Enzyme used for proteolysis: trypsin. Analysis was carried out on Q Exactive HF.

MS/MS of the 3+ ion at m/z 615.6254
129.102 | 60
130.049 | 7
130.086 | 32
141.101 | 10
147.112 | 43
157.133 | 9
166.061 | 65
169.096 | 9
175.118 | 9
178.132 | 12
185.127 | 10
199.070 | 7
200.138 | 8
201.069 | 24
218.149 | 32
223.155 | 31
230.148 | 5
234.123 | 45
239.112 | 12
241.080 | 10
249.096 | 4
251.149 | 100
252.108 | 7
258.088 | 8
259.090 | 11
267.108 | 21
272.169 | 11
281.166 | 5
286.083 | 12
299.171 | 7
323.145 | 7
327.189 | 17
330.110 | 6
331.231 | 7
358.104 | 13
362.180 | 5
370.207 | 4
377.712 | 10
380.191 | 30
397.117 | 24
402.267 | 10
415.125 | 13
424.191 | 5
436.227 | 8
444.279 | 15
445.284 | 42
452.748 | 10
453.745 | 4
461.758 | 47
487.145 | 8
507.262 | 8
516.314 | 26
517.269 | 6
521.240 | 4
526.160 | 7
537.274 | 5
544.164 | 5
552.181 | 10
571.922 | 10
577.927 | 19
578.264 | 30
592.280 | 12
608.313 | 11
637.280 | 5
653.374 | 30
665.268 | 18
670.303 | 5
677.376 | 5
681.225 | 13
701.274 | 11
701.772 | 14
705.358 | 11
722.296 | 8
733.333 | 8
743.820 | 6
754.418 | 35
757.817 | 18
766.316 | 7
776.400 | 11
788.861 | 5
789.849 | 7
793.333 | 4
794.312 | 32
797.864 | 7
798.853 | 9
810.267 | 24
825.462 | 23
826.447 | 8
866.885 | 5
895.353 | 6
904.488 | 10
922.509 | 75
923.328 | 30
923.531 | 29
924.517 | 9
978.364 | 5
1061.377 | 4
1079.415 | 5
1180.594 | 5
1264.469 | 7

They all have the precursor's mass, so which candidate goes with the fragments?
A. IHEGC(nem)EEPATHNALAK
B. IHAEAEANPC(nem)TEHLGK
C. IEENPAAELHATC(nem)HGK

A - IHEGC(nem)EEPATHNALAK. Matched b and y ions: 21 for A, 3 for B and 2 for C.

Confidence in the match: firm
Marked peaks: 129.10: y1-H2O+, 130.09: y1-NH3+, 141.10: PA-CO internal, 147.11: y1+, 157.13: AL-CO internal, 169.10: PA internal, 185.13: AL internal, 200.14: y2-H2O+, 218.15: y2+, 223.16: a2+, 239.11: TH internal, 241.08: EE-H2O internal, 249.10: HE-H2O internal, 251.15: b2+, 252.11: HN internal, 258.09: GC(nem)-CO internal, 259.09: EE internal, 267.11: HE internal, 286.08: GC(nem) internal, 299.17: NAL internal, 323.15: HNA internal, 327.19: y6++, 330.11: C(nem)E-CO internal, 331.23: y3+, 358.10: C(nem)E internal, 362.18: b3-H2O+, 370.21: NALA internal, 377.71: y7++, 380.19: b3+, 397.12: EGC(nem)-H2O internal, 402.27: y4+, 415.13: EGC(nem) internal, 424.19: ATHN internal, 436.23: HNAL internal, 452.75: y9-H2O++, 461.76: y9++, 487.15: C(nem)EE internal, 516.31: y5+, 517.27: y10-H2O++, 577.93: y15+++, 578.26: y15+++ isotope, 592.28: PATHNA internal, 653.37: y6+, 665.27: b5+, 722.30: b12++, 733.33: y13++, 754.42: y7+, 757.82: b13++, 766.32: a6+, 788.86: y14-H2O++, 794.31: b6+, 797.86: y14++, 825.46: y8+, 922.51: y9+, 1180.59: y11+